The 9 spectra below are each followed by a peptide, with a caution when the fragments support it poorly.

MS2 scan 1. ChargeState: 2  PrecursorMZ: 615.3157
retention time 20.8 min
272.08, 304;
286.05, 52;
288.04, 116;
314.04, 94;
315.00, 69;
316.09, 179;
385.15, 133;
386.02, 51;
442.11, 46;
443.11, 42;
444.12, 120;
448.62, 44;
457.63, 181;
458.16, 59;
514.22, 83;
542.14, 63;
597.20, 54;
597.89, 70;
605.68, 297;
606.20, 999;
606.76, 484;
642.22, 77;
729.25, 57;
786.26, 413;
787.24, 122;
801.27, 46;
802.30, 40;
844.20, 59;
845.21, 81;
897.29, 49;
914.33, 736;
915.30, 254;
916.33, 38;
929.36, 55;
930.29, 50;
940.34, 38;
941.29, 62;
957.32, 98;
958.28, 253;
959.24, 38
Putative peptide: ENASEGKGPGKR [good]
Molecular formula: C49H84N18O19; Matched intensity: 24%; Cleavages seen: 3 of 11; From protein: Chromodomain-helicase-DNA-binding protein 2 (CHD2, O14647); Residues the ladder does not order: E1-A3, S4-G6, G8-R12
Identified fragments:
286.05 → y(2)-NH3
385.15 → b(4)-NH3
458.16 → y(9)++
514.22 → y(5)
606.20 → prec-H2O++
642.22 → y(6)
897.29 → y(9)-H2O

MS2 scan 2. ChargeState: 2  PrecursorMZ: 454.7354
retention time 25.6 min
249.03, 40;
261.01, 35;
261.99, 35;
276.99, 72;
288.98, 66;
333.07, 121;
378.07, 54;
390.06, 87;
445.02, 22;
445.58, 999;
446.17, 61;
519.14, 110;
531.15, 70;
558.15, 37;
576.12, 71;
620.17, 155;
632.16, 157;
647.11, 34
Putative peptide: SSASMAKAR [good]
Molecular formula: C35H65N13O13S; Matched intensity: 55%; Cleavages seen: 1 of 8; From protein: Olfactory receptor 4K15 (OR4K15, Q8NH41); Residues the ladder does not order: S1-S4, M5-R9
Identified fragments:
333.07 → b(4)
445.58 → prec-H2O++
558.15 → y(5)-H2O
576.12 → y(5)

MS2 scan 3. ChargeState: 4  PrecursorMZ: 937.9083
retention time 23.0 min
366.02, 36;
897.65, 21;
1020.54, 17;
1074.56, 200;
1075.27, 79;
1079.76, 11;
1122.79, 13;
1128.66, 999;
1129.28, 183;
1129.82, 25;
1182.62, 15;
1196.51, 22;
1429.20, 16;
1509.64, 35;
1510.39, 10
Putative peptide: ENHCDDKTCVPSTSAEDMSENVPIAEDTTEQPKK [tentative]
Identified fragments:
366.02 → y(6)++
1075.27 → y(9)
1128.66 → y(10)-H2O
1129.28 → y(10)-NH3

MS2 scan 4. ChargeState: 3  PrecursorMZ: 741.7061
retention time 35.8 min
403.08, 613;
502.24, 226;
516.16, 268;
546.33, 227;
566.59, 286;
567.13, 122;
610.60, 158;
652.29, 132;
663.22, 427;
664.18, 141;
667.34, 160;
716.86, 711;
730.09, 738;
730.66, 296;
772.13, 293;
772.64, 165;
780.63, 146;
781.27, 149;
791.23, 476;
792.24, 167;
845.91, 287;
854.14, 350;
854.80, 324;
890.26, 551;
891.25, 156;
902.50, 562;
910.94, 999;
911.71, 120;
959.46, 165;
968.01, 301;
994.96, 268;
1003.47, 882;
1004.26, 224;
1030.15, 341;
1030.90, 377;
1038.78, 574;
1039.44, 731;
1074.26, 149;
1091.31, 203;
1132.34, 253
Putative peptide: SPRFCQFPQEIVLQM[Oxidation]VER [good]
Molecular formula: C98H155N27O28S2; Matched intensity: 44%; Cleavages seen: 5 of 17; From protein: Centrosomal protein of 104 kDa (CEP104, O60308); Residues the ladder does not order: S1-Q9, L13-M15, V16-R18
Identified fragments:
403.08 → y(3)
502.24 → y(8)++
546.33 → b(9)++
566.59 → y(9)++
610.60 → b(10)++
667.34 → b(11)++
716.86 → b(12)++
791.23 → y(6)
792.24 → y(6) 13C
890.26 → y(7)
891.25 → y(7) 13C
910.94 → b(15)++
1003.47 → y(8)
1091.31 → b(9)
1132.34 → y(9)

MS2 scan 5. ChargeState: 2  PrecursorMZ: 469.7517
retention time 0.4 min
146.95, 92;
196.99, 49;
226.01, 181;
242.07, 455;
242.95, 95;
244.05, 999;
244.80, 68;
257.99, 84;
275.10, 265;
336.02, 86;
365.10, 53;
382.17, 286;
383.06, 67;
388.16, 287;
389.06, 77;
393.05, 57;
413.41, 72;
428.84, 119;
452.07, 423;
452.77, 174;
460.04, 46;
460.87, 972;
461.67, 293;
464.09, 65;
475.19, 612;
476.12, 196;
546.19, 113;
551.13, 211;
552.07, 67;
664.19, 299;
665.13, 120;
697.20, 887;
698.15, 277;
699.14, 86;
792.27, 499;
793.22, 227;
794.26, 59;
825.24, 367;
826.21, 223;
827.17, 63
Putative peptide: M[Oxidation]TKSSLQK [good]
Molecular formula: C38H71N11O14S; Matched intensity: 42%; Cleavages seen: 4 of 7; From protein: Dynein axonemal assembly factor 1 (DNAAF1, Q8NEP3); Residues the ladder does not order: M1-S4
Identified fragments:
146.95 → y(1)
257.99 → y(2)-NH3
275.10 → y(2)
388.16 → y(3)
389.06 → y(3) 13C
460.87 → prec-H2O++
464.09 → b(4)
475.19 → y(4)
476.12 → y(4) 13C
551.13 → b(5)
552.07 → b(5) 13C
664.19 → b(6)
665.13 → b(6) 13C
792.27 → b(7)
793.22 → b(7) 13C

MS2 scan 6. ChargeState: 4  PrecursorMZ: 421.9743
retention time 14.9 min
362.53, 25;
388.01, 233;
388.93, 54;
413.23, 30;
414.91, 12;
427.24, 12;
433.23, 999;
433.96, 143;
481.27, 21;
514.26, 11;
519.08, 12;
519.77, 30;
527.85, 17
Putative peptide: SNVSRYAEFKNITR [tentative]
Identified fragments:
388.01 → b(4)
388.93 → b(4) 13C
433.23 → b(11)+++ or y(10)+++

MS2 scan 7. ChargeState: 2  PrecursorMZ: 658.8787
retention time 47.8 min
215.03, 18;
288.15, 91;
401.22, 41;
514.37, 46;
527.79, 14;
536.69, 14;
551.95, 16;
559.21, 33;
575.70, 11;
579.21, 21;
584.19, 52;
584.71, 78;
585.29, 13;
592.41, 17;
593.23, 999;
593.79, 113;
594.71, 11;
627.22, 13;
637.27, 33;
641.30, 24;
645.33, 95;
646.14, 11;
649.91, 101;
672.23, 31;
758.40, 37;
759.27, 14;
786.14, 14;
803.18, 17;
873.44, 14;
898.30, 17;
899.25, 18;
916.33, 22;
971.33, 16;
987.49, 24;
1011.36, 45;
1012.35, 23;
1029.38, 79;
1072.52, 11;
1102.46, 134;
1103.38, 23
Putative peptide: NTALLAWKMIR [tentative]
Identified fragments:
288.15 → y(2)
401.22 → y(3)-H2O
584.19 → b(6)
593.23 → y(10)-H2O++
649.91 → prec-H2O++
1011.36 → b(9)-H2O
1029.38 → b(9)

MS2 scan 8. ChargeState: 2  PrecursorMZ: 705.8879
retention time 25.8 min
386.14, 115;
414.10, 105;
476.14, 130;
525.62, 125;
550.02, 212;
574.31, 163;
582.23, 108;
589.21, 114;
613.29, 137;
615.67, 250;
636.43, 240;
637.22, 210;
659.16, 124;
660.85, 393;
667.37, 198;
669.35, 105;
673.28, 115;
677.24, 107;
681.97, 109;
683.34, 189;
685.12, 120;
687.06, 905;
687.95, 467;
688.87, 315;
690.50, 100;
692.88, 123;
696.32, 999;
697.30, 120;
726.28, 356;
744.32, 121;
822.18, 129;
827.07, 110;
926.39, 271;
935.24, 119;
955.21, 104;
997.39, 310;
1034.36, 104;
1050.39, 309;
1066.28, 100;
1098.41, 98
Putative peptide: GGSVIKYSKNTTR [tentative]
Identified fragments:
386.14 → a(5)
414.10 → b(5)
997.39 → y(8)

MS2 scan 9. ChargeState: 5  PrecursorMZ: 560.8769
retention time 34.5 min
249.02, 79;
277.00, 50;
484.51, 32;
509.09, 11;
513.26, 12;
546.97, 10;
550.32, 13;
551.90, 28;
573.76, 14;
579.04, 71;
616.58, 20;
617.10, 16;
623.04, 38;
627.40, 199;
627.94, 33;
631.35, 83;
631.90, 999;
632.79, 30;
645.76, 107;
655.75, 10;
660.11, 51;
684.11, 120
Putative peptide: YICENQDSISSKLKECCEKPLLEK [good]
Molecular formula: C119H198N30O41S3; Matched intensity: 23%; Cleavages seen: 5 of 23; From protein: Albumin (ALB, P02768); Residues the ladder does not order: Y1-I2, C3-N5, S8-I9, S10-K24
Identified fragments:
249.02 → a(2)
277.00 → b(2)
579.04 → y(15)+++
623.04 → b(5)
645.76 → y(17)+++
684.11 → y(18)+++

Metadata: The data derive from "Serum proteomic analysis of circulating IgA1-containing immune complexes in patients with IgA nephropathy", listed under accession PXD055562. The sample comes from Homo sapiens. The study asks which serum proteins travel with IgA1 in circulating immune complexes in IgA nephropathy. Serum IgA1 from patients and healthy controls was purified and separated by size exclusion chromatography into three molecular forms: immune complexes, polymeric IgA1 and monomeric IgA1. Each form was proteolytically digested and its proteome profiled by LC-MS. Enzyme used for proteolysis: trypsin. Measurements were performed with LTQ Orbitrap Velos as the instrument. Fragment m/z values are accurate only to about 0.5.